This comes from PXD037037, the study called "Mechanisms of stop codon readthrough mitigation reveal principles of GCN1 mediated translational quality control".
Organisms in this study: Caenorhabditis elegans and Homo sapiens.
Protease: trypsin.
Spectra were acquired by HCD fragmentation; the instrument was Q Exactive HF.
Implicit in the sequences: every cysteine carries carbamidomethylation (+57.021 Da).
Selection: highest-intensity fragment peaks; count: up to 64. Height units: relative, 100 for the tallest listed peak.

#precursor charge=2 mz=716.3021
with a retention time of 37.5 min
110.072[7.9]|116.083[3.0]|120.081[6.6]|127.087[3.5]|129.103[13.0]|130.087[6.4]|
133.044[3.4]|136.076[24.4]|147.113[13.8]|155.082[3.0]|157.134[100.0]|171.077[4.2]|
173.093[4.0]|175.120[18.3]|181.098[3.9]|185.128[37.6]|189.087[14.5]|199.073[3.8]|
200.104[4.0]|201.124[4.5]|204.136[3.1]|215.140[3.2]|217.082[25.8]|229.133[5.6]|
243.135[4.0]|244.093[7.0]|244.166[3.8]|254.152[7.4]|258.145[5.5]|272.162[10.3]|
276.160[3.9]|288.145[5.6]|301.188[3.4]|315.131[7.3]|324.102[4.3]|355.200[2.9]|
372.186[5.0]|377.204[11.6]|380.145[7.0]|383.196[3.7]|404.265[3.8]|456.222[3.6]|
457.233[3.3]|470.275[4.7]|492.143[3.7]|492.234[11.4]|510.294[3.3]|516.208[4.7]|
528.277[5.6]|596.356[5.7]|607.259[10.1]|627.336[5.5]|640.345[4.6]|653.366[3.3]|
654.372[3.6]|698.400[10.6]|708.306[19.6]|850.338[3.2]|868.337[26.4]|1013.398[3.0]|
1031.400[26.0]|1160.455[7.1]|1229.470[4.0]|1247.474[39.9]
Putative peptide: AISEYCTDDTEK (prob. 99%)
Mods: only the fixed ones
Monoisotopic mass: 1430.5871 Da
Precursor error: +1.7 ppm
Cleavages seen: 10 of 11
Order not shown by the fragments: A1-I2
What each peak is:
110.072[7.9] unassigned|116.083[3.0] unassigned|120.081[6.6] unassigned|127.087[3.5] unassigned|129.103[13.0] y1-H2O|130.087[6.4] y1-NH3|
133.044[3.4] C(cam) immonium|136.076[24.4] Y immonium|147.113[13.8] y1|155.082[3.0] unassigned|157.134[100.0] a2|171.077[4.2] unassigned|
173.093[4.0] unassigned|175.120[18.3] unassigned|181.098[3.9] unassigned|185.128[37.6] b2|189.087[14.5] internal SE-CO|199.073[3.8] internal SE-H2O|
200.104[4.0] unassigned|201.124[4.5] internal IS|204.136[3.1] unassigned|215.140[3.2] unassigned|217.082[25.8] internal SE|229.133[5.6] unassigned|
243.135[4.0] unassigned|244.093[7.0] unassigned|244.166[3.8] a3|254.152[7.4] b3-H2O|258.145[5.5] y2-H2O|272.162[10.3] b3|
276.160[3.9] y2|288.145[5.6] unassigned|301.188[3.4] unassigned|315.131[7.3] unassigned|324.102[4.3] internal YC|355.200[2.9] unassigned|
372.186[5.0] unassigned|377.204[11.6] y3|380.145[7.0] internal SEY|383.196[3.7] b4-H2O|404.265[3.8] unassigned|456.222[3.6] unassigned|
457.233[3.3] unassigned|470.275[4.7] unassigned|492.143[3.7] internal CTDD|492.234[11.4] y4|510.294[3.3] unassigned|516.208[4.7] y8^2+|
528.277[5.6] unassigned|596.356[5.7] unassigned|607.259[10.1] y5|627.336[5.5] unassigned|640.345[4.6] unassigned|653.366[3.3] unassigned|
654.372[3.6] unassigned|698.400[10.6] unassigned|708.306[19.6] y6|850.338[3.2] y7-H2O|868.337[26.4] y7|1013.398[3.0] y8-H2O|
1031.400[26.0] y8|1160.455[7.1] y9|1229.470[4.0] y10-H2O|1247.474[39.9] y10